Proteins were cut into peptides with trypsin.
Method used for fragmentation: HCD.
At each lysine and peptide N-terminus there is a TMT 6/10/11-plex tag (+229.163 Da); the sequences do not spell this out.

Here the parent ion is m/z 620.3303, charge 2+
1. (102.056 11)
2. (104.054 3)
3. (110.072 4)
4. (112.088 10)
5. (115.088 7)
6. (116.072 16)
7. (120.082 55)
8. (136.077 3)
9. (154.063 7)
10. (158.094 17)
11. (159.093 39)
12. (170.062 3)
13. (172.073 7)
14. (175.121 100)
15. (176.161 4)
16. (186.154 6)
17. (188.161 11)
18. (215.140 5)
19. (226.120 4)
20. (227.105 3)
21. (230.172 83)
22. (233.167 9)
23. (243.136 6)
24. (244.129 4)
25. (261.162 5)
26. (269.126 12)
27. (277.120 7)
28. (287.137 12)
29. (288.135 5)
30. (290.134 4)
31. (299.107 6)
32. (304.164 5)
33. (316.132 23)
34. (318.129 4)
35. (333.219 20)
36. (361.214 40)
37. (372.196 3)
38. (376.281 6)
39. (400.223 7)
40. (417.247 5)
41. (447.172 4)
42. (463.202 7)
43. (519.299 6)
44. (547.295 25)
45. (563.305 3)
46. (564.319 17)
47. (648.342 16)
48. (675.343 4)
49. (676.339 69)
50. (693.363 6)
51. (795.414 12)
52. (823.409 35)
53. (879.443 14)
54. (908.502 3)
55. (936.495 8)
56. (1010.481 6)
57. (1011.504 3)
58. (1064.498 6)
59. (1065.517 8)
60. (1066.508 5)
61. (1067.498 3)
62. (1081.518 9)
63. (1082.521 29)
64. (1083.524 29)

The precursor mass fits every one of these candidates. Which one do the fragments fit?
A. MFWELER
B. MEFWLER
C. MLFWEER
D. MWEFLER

MWEFLER, option D.

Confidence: 0.99
What each peak is: 102.056 [imm E]; 104.054 [imm M]; 112.088 [imm R-NH3]; 120.082 [imm F]; 158.094 [y_1-NH3]; 159.093 [imm W]; 175.121 [y_1]; 215.140 [internal LE-CO]; 230.172 [cleaved tag]; 233.167 [internal FL-CO]; 243.136 [internal LE]; 261.162 [internal FL]; 277.120 [internal EF]; 287.137 [y_2-NH3]; 288.135 [internal WE-CO]; 304.164 [y_2]; 316.132 [internal WE]; 333.219 [a_1]; 361.214 [b_1]; 400.223 [y_3-NH3]; 417.247 [y_3]; 463.202 [internal WEF]; 519.299 [a_2]; 547.295 [b_2]; 564.319 [y_4]; 648.342 [a_3]; 676.339 [b_3]; 693.363 [y_5]; 795.414 [a_4]; 823.409 [b_4]; 879.443 [y_6]; 908.502 [a_5]; 936.495 [b_5]